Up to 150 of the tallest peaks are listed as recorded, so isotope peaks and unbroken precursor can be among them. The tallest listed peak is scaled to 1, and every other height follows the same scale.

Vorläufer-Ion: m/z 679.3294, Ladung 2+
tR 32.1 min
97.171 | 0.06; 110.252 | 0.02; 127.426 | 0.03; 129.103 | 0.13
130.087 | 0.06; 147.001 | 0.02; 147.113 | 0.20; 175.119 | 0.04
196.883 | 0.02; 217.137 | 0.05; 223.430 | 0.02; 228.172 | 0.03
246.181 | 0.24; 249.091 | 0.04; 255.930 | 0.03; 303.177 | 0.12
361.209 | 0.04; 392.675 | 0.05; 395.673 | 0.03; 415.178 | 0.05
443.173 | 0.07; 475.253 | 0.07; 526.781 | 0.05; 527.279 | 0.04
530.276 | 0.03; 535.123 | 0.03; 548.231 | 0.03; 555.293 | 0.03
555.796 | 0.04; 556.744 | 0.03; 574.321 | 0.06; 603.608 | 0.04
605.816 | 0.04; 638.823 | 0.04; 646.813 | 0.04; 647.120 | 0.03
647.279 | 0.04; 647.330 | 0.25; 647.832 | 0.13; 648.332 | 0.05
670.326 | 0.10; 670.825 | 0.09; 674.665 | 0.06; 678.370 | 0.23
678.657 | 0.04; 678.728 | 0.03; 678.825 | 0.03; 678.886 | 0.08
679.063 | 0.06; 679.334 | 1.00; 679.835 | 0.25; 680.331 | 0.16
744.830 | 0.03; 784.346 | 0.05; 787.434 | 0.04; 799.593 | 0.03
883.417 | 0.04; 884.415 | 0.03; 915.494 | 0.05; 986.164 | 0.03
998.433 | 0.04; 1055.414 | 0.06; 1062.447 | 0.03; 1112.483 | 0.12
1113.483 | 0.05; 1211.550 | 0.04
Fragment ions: 147.113: y1 +K, 246.181: y2 +V, 361.209: y3 +D, 475.253: y4 +N, 574.321: y5 +V, 787.434: y7 +NV, 915.494: y8 +Q, 526.781: y9^2 +H, 555.293: y10^2 +G, 605.816: y11^2 +T, 249.091: b2 +M[Oxidation]T, 443.173: b4 +GH, 784.346: b7 +QNV, 392.675: b7^2, 883.417: b8 +V, 1112.483: b10 +ND, 556.744: b10^2, 1211.550: b11 +V, 129.103: y1-H2O, 130.087: y1-NH3, 228.172: y2-H2O, 548.231: b10-NH3^2, 415.178: a4, 647.330: prec-CH4SO^2, 670.326: prec-H2O^2, 679.334: prec^2, 527.279: y9^2 13C, 647.832: prec-CH4SO^2 13C, 648.332: prec-CH4SO^2 13C2, 670.825: prec-H2O^2 13C, 679.835: prec^2 13C, 680.331: prec^2 13C2, 884.415: b8 13C, 1113.483: b10 13C
Best match: M[Oxidation]TGHQNVVNDVK, probability 99%
Calculated monoisotopic mass: 1356.6456 Da; Precursor error: -1.0 ppm; Explained intensity: 72%; Backbone bonds with an ion: 10 of 11; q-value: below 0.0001; From protein: Protein Notchless (Nle, Q9VPR4); Stretches of unproven order: N6-V7

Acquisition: The sample under study is from Drosophila melanogaster. Protease used: trypsin. These are HCD spectra acquired on Q Exactive Plus.